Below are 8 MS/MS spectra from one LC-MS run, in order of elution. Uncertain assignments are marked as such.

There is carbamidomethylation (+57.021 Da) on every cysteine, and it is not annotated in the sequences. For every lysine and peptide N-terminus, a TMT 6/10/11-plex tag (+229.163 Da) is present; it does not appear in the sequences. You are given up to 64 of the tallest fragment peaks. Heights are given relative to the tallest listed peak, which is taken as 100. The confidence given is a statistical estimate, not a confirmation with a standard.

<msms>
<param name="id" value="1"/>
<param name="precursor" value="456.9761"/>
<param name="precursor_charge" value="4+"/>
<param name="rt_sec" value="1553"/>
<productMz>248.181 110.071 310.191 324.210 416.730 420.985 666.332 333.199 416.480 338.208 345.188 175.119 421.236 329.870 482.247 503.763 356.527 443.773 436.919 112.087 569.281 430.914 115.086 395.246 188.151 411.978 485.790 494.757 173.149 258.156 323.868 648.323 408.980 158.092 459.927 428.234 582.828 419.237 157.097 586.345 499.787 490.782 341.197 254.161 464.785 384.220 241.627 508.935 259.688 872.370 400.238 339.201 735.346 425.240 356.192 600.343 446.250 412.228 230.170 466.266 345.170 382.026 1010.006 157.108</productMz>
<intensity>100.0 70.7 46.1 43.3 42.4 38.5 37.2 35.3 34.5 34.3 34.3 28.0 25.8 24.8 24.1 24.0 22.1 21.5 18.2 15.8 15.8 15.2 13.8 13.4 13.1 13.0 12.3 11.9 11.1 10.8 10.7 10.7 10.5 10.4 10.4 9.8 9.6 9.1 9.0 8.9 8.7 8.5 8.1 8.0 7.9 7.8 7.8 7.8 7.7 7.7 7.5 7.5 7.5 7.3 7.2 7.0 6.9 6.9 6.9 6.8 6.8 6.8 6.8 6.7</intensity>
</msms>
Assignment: no reliable match

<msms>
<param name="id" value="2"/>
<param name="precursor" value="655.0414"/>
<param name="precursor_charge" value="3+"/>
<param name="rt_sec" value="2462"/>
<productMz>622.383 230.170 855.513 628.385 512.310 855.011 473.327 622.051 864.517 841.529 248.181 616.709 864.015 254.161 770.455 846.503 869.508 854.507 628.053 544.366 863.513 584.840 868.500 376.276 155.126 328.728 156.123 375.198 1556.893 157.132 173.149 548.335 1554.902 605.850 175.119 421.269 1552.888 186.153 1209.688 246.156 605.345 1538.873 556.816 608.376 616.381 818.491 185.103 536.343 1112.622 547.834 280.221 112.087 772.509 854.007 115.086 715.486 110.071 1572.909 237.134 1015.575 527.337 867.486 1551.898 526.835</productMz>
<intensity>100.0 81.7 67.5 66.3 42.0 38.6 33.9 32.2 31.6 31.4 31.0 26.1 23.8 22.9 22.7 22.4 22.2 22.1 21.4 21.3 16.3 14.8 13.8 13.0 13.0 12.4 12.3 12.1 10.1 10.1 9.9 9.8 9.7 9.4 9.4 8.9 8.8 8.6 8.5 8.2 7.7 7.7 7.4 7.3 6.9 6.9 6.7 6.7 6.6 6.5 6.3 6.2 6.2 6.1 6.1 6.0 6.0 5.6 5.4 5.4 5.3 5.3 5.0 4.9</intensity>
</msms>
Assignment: KS[Phospho]PPPAKDEAR
Probability: 0.50
Fragment annotation: 112.087: immonium R-NH3; 175.119: y1; 230.170: intact tag; 246.156: y2; 328.728: b2-H3PO4 2+; 375.198: y3; 556.816: y8 2+; 605.345: y9 2+; 605.850: y9 2+ 13C; 622.383: parent-H3PO4 3+; 1015.575: y7; 1112.622: y8; 1209.688: y9

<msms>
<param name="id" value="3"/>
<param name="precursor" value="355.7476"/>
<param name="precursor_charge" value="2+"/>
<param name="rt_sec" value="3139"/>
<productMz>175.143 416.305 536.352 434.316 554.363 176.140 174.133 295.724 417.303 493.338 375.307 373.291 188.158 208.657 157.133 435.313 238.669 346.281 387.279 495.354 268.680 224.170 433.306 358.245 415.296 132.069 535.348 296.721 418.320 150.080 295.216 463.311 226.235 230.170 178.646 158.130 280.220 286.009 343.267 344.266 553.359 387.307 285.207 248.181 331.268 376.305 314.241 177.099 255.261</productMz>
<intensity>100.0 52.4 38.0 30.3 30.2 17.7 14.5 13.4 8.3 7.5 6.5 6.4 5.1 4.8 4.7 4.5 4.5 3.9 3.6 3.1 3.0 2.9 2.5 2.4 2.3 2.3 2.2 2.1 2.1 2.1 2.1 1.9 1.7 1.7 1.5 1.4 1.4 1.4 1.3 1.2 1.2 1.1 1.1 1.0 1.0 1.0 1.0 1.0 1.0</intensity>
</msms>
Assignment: unknown

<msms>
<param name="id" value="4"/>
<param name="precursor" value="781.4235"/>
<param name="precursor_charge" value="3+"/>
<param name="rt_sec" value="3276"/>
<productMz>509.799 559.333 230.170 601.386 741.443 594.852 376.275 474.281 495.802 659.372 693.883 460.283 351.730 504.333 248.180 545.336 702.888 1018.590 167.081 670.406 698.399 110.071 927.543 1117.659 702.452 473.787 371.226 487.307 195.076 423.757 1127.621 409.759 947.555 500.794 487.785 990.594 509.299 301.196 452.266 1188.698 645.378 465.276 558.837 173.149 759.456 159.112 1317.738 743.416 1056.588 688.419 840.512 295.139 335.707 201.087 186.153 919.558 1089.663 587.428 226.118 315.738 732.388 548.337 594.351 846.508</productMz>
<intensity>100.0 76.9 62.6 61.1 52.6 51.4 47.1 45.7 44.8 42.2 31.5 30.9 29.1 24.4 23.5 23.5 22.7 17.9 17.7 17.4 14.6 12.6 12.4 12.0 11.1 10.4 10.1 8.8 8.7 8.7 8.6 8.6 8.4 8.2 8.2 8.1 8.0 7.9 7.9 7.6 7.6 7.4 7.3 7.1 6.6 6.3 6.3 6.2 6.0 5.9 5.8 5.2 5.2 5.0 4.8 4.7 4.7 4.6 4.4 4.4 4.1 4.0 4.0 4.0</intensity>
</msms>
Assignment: not identified

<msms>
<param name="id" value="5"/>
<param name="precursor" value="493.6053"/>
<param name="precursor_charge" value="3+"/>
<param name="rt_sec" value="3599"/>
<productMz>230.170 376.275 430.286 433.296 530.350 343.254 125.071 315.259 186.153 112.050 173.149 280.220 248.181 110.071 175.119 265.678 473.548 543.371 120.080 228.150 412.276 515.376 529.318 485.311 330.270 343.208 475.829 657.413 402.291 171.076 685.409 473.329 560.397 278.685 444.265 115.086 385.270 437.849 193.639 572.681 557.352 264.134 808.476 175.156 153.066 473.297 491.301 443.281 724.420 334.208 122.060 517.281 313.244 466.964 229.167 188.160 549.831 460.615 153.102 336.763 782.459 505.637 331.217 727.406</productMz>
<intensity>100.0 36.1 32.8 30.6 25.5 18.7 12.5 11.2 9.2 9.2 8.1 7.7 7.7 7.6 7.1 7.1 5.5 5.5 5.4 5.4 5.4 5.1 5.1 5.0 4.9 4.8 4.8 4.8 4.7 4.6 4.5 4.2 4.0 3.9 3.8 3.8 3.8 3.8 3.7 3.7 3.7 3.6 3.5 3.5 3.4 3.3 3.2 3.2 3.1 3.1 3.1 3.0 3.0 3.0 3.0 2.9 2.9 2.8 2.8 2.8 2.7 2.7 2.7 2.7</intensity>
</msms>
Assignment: no confident match

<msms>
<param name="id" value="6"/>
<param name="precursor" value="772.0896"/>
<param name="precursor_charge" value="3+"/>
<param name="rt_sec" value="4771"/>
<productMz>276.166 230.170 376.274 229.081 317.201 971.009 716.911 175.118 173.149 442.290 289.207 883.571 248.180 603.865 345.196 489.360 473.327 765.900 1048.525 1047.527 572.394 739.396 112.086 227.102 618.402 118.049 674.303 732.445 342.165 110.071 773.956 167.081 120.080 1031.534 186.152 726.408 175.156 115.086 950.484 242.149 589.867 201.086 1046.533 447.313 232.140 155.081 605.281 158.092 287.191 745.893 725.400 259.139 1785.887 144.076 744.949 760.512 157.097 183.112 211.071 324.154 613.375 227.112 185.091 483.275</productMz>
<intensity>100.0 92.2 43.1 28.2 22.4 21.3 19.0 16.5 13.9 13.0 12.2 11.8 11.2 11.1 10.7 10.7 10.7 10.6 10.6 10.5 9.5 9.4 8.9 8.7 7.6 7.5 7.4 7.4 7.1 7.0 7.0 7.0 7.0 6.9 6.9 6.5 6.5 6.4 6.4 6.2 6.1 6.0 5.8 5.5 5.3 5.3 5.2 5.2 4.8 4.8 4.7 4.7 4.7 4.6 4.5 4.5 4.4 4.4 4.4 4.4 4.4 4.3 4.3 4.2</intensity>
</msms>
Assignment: unidentified

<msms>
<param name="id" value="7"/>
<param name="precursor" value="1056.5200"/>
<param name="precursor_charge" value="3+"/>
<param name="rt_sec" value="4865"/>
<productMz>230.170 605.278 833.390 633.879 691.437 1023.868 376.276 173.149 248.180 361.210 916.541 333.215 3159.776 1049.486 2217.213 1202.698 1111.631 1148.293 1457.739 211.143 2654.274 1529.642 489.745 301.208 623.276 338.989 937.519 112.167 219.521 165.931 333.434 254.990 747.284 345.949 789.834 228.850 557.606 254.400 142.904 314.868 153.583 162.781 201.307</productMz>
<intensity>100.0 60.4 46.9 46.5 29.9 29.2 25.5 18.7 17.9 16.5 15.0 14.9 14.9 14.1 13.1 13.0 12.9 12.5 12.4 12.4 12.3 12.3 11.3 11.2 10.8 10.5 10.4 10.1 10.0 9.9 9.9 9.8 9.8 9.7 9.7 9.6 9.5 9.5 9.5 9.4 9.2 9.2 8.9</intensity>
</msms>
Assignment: not identified

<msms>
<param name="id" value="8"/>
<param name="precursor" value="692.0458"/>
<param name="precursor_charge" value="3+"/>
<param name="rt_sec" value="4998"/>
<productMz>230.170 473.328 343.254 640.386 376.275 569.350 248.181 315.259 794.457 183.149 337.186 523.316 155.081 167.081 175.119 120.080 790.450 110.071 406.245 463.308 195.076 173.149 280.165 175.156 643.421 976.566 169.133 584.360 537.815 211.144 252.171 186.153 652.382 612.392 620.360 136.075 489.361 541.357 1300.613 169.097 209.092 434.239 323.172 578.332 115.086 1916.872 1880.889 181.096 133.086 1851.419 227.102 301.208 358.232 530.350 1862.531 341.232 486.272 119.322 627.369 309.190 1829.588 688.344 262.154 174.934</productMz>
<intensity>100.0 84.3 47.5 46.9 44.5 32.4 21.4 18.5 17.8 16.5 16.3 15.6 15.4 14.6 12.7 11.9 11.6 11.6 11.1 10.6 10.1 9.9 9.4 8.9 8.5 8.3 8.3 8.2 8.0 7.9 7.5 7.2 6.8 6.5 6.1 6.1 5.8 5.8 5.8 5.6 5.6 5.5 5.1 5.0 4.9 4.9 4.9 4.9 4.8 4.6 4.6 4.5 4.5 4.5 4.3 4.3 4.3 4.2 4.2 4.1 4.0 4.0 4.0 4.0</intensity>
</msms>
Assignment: LPEAPGLS[Phospho]PLSTEPK
Probability: 0.98
Elemental formula: C85[13C]8H155N18[15N]2O30P; Bonds covered: 7 of 14; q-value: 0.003; Protein's organism: Homo sapiens
Fragment annotation: 155.081: int(PG); 169.097: int(AP); 183.149: int(PL-CO); 209.092: int(PE-H2O); 211.144: int(PL); 227.102: int(PE); 230.170: intact tag; 315.259: a1; 343.254: b1; 376.275: y1; 473.328: y2; 541.357: a3; 569.350: b3; 584.360: y3-H2O; 612.392: a4; 620.360: y10-H3PO4 2+; 640.386: b4; 790.450: y5; 794.457: b6; 976.566: b8-H3PO4

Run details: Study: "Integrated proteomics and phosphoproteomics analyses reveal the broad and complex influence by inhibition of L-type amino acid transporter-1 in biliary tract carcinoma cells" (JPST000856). In terms of species, the sample is from Homo sapiens. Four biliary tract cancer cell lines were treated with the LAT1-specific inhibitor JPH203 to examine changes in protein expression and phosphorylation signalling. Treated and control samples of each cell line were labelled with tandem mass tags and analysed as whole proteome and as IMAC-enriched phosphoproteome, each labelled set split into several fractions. The sample: strain: HuCCT1; material: biliary tract cancer cells; extract: IMAC phosphopeptide enrichment. Cleaved with trypsin. Instrument: Q Exactive.